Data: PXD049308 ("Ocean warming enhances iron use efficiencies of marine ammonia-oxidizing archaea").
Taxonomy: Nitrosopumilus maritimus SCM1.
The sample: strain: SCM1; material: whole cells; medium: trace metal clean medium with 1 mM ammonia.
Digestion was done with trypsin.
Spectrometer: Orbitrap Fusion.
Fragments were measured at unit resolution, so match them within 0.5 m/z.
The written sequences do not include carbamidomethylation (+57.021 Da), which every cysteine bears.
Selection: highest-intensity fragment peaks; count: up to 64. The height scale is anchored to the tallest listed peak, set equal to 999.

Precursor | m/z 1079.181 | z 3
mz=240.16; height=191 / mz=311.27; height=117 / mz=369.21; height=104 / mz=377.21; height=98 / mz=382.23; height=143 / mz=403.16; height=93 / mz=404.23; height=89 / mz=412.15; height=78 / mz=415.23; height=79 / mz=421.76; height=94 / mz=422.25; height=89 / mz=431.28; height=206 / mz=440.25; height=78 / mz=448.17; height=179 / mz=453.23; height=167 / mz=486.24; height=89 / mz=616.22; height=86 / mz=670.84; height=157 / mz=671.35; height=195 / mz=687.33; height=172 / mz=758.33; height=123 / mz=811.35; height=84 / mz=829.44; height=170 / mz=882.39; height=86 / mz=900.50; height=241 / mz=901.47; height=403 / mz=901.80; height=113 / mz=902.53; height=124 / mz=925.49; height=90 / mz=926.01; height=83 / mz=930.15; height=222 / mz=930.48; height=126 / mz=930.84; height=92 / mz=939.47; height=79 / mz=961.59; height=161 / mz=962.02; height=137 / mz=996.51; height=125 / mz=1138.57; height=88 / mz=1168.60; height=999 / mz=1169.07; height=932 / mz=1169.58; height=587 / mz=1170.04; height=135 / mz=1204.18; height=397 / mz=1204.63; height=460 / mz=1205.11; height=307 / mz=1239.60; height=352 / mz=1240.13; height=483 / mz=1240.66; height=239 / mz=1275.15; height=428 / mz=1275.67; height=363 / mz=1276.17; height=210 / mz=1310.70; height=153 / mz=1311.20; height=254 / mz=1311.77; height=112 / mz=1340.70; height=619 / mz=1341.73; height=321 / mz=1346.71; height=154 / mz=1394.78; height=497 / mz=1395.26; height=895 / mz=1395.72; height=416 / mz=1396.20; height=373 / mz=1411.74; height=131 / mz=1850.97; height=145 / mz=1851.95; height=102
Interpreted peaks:
  901.47 y8
  1340.70 y13
  670.84 y13(2+)
  1411.74 y14
  1850.97 y19
  926.01 y19(2+)
  961.59 y20(2+)
  1204.18 y25(2+)
  1239.60 y26(2+)
  1275.15 y27(2+)
  1310.70 y28(2+)
  1394.78 y30(2+)
  930.48 y30(3+)
  377.21 b4
  448.17 b5
  616.22 b7
  687.33 b8
  758.33 b9
  829.44 b10
  415.23 b10(2+)
  900.50 b11
  811.35 b10-H2O
  882.39 b11-H2O
  939.47 b22-H2O(2+)
  1341.73 y13 13C
  1851.95 y19 13C
Rank 1: SSSDAPAAAAAPTTDAPAAEAAPAEAAPAAEEKKE
Assignment confidence: 0.90
Lower-ranked matches: none
Modified residues: none; Share of listed intensity explained: 36%; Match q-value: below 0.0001; Protein: Small ribosomal subunit protein uS13 (rps13, A9A437); Observed mass: 3234.521 Da; Residues the ladder does not order: S1-D4, P6-A7, P12-D15, P17-A21, P23-A27, P28-E35